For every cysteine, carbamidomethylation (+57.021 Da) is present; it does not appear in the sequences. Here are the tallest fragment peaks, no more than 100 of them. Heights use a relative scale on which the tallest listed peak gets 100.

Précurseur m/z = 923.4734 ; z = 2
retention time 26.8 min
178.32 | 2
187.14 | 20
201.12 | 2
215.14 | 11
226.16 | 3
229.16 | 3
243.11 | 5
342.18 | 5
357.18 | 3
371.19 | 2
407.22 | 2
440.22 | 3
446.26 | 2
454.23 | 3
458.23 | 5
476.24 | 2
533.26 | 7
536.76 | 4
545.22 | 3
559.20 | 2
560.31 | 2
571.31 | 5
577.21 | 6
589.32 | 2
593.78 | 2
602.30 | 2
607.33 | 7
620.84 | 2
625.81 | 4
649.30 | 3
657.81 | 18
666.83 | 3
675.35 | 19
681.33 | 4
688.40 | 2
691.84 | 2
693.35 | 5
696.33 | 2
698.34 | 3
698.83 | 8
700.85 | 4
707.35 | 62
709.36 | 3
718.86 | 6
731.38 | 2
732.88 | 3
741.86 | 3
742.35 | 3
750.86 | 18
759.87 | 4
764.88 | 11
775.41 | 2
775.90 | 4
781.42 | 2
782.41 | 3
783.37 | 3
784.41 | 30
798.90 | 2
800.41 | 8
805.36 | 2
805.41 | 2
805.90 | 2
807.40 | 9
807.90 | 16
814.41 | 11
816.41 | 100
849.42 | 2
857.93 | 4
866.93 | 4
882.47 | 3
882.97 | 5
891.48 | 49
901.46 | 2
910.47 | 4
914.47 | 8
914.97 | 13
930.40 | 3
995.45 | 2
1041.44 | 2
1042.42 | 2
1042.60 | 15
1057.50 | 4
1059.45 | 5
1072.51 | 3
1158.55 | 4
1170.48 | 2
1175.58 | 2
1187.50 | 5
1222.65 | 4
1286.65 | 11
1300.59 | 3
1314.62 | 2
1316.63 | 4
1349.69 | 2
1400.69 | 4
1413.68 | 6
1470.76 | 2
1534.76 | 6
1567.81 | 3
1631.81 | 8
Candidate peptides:
  TLPPSREEM[+15.9949]TKNQVSL: secure
Modifications: oxidation on M9
Theoretical neutral mass: 1844.9302 Da
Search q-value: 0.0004
Order taken from the database: T1-L2, P4-E7
Ions assigned: 187.14 a2, 201.12 y2-18, 215.14 b2, 342.18 int NQV, 446.26 y4, 560.31 y5, 666.83 y11-18^2+, 688.40 y6, 691.84 b12-18^2+, 696.33 int PPSREE, 700.85 b12^2+, 764.88 b13^2+, 781.42 b7, 784.41 y14-64^2+, 805.41 b14-18^2+, 805.90 b14-17^2+, 807.40 y14-18^2+, 807.90 y14-17^2+, 814.41 b14^2+, 816.41 y14^2+, 849.42 b15-17^2+, 857.93 b15^2+, 882.47 a8, 891.48 precursor-64^2+, 910.47 b8, 914.47 precursor-18^2+, 914.97 precursor-17^2+, 1057.50 b9, 1158.55 b10, 1222.65 b11-64, 1286.65 b11, 1400.69 b12, 1470.76 y13-64, 1534.76 y13, 1567.81 y14-64, 1631.81 y14

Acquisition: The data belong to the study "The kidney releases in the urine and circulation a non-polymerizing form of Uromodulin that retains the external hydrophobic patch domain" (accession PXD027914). The analysed material came from Homo sapiens. Sample conditions: method: Orbitrap Fusion Lumos, chymotrypsin digest, EThcD. The peptides result from digestion with chymotrypsin. Precursor fragmentation: HCD.